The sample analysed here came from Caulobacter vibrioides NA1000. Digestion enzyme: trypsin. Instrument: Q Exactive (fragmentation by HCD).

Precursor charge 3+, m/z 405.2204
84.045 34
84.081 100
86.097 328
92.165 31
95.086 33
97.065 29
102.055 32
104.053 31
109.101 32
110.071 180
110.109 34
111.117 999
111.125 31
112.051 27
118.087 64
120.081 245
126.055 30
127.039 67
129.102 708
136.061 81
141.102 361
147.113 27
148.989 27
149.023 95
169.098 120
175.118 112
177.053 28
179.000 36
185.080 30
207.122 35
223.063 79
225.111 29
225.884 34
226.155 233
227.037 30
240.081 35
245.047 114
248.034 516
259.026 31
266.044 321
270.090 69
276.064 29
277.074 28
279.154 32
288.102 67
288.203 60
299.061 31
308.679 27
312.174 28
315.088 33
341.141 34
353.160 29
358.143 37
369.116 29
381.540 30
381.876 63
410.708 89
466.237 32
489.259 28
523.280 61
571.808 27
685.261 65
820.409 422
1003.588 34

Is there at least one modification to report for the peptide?
No modification to report.

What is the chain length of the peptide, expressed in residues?
10 residues in total.

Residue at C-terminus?
R, arginine.

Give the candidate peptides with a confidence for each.
- APPKPSFWQR: highly likely

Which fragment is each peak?
820.41 [y6+], 141.10 [a2+], 120.08 [imm(F)], 169.10 [b2+], 175.12 [y1+], 84.08 [imm(K-NH3)], 410.71 [y6++], 523.28 [y8++], 84.05 [imm(Q-NH3)], 466.24 [y7-NH3++], 381.54 [y9+++], 489.26 [y3+], 571.81 [y9++]